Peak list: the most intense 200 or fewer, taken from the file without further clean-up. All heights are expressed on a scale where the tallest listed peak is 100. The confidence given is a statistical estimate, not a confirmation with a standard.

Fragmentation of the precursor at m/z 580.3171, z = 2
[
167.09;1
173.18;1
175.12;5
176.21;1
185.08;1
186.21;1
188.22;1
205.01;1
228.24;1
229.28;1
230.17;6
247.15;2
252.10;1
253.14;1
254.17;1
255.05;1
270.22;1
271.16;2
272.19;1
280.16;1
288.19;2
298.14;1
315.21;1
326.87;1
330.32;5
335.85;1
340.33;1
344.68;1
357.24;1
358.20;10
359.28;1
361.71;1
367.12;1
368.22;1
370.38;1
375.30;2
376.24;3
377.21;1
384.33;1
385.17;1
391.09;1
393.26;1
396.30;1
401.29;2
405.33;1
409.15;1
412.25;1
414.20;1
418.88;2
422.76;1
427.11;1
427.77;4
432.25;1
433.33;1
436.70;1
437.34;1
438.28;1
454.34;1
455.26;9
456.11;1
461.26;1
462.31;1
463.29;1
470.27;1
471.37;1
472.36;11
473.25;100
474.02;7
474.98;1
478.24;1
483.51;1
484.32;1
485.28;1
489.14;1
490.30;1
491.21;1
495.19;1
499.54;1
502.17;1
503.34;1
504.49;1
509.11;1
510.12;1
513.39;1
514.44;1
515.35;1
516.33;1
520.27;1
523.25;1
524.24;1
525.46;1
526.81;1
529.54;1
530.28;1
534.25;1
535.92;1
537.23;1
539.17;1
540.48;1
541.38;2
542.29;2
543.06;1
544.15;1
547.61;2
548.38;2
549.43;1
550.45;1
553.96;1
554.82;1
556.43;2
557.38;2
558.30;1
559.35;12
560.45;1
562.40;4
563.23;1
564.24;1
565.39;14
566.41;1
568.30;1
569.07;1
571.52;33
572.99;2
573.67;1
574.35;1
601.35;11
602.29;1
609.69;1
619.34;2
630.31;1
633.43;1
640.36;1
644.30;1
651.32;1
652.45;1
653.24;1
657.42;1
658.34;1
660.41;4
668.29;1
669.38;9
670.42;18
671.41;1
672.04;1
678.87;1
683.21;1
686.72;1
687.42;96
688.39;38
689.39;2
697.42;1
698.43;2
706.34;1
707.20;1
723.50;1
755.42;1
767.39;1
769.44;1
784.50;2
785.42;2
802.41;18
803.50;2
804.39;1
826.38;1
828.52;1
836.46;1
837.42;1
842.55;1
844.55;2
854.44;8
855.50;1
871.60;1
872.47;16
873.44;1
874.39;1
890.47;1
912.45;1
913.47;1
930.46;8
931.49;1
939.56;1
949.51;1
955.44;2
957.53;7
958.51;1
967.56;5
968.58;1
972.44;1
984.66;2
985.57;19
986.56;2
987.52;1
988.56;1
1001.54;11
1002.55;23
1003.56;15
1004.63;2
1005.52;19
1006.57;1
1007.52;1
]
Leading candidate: (tmt)-QDQSPSLR
Probability correct: 99%
Elemental formula: C45[13C]4H83N14[15N]O17
Monoisotopic mass: 1158.6196 Da
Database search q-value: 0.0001
Assignments: y1 (175.12), a1 (330.32), b1 or y3-NH3 (358.20), y3 (375.30), b2-H2O or y4-NH3 (455.26), y4 (472.36), b2 (473.25), y5-H2O (541.38), y5 (559.35), y5 13C (560.45), prec-H2O(2+) (571.52), b3 (601.35), b3 13C (602.29), a4 (660.41), y6-H2O (669.38), y6-NH3 or b4-H2O (670.42), y6 (687.42), y7-H2O (784.50), y7 (802.41), y7 13C (803.50), a6 (844.55), b6-H2O (854.44), b6-H2O 13C (855.50), b6 (872.47), b6 13C (873.44), a7 (957.53), b7-H2O (967.56), b7-H2O 13C (968.58), b7 (985.57), b7 13C (986.56)

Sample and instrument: The sample originates from Homo sapiens. Conditions of this sample: fraction: 5. The enzyme used for digestion was trypsin. Spectra were recorded on Orbitrap Fusion Lumos using CID fragmentation. The fragment scans are low resolution (about ±0.5 m/z).